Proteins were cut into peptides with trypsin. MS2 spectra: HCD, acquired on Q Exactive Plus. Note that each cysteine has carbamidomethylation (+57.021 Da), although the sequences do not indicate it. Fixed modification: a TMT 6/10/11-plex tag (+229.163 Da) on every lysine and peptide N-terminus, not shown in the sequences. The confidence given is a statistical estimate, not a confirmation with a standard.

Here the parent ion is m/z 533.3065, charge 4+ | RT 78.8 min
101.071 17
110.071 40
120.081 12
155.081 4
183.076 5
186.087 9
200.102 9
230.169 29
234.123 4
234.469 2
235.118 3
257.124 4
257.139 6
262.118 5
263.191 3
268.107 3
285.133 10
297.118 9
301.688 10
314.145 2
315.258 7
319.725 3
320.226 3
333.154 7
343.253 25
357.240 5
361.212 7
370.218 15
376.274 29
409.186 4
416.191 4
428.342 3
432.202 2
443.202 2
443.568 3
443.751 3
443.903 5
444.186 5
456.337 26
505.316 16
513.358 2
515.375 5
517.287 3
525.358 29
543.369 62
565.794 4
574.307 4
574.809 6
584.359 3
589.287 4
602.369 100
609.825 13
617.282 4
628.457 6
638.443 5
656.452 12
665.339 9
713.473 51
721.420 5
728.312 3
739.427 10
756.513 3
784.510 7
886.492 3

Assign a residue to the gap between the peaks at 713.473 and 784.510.
The gap amounts to 71.037; the matching residue is alanine (A) at residue mass 71.037.

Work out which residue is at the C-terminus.
K (lysine).

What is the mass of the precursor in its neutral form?
First m/z − 1.00728, then × 4: 2129.197 Da.

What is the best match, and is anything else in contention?
LLSLGAQANFFHPEK
ID confidence: 0.99
Not ruled out: nothing close

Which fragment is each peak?
376.274: y1
505.316: y2
602.369: y3
301.688: y3++
739.427: y4
370.218: y4++
886.492: y5
443.751: y5++
517.287: y6++
574.307: y7++
609.825: y8++
343.253: b1
456.337: b2
543.369: b3
656.452: b4
713.473: b5
784.510: b6
584.359: y3-H2O
721.420: y4-H2O
361.212: y4-H2O++
565.794: y7-NH3++
665.339: y9-NH3++
525.358: b3-H2O
638.443: b4-H2O
315.258: a1
428.342: a2
515.375: a3
628.457: a4
756.513: a6
186.087: int. AN
200.102: int. AQ
234.123: int. NF-CO
235.118: int. HP
257.124: int. GAQ
257.139: int. FH-CO
262.118: int. NF
285.133: int. FH
314.145: int. QAN
333.154: int. ANF
409.186: int. NFF
432.202: int. FFH
101.071: Q immonium
110.071: H immonium
120.081: F immonium
230.169: cleaved tag
574.809: y7++ isotope

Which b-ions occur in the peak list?
b1, b2, b3, b4, b5 and b6.

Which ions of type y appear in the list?
y1, y2, y3, y4, y5, y6, y7 and y8.

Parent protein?
ARF GTPase-activating protein GIT1 (Git1, Q68FF6), residues 152 to 166 (not unique: other genes encoding it, 1).

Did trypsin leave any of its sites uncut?
It has none.